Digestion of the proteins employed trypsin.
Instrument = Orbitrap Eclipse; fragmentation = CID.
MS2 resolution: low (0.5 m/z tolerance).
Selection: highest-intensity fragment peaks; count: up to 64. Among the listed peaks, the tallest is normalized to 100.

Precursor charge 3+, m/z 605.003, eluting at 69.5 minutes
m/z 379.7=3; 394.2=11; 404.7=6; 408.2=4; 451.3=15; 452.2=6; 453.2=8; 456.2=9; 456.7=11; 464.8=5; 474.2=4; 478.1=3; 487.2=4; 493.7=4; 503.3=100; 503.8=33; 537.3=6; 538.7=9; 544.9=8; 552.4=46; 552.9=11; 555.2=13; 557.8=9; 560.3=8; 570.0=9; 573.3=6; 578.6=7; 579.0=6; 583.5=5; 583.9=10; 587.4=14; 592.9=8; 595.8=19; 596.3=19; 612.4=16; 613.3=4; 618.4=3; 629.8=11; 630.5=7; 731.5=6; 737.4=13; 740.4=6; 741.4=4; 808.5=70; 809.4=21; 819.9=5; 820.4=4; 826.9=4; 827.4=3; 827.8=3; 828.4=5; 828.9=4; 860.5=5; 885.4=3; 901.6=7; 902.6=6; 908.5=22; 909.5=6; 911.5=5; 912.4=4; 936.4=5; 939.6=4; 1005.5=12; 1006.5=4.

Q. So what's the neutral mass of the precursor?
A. 1811.987 Da [(m/z − 1.00728) × 3].

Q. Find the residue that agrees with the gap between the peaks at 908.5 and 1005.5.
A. Difference 97.0, in line with proline (P) (residue mass 97.1).

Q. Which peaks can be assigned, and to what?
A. [(555.2, "y(5)"), (612.4, "y(6)"), (740.4, "y(7)"), (908.5, "y(9)"), (1005.5, "y(10)"), (503.3, "y(10) 2+"), (538.7, "y(11) 2+"), (596.3, "y(12) 2+"), (737.4, "b(4)"), (808.5, "b(5)"), (629.8, "b(10) 2+"), (819.9, "b(14) 2+"), (587.4, "y(12)-H2O 2+"), (613.3, "y(6) 13C"), (809.4, "b(5) 13C"), (909.5, "y(9) 13C"), (1006.5, "y(10) 13C")]

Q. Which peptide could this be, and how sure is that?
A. (+304.21)-FGLDAPPAQGPSPVR - 99%

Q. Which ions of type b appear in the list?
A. b4, b5, b10 and b14.

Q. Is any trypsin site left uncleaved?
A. Missed sites: 0.

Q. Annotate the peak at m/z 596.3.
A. The ion observed at m/z 596.3 is y(12) 2+. It represents the last 12 residues (DAPPAQGPSPVR), charge 2+.

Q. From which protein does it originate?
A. Glycerophosphoryl diester phosphodiesterase (KY5_3969, A0A291QBX0), residues 159 to 173.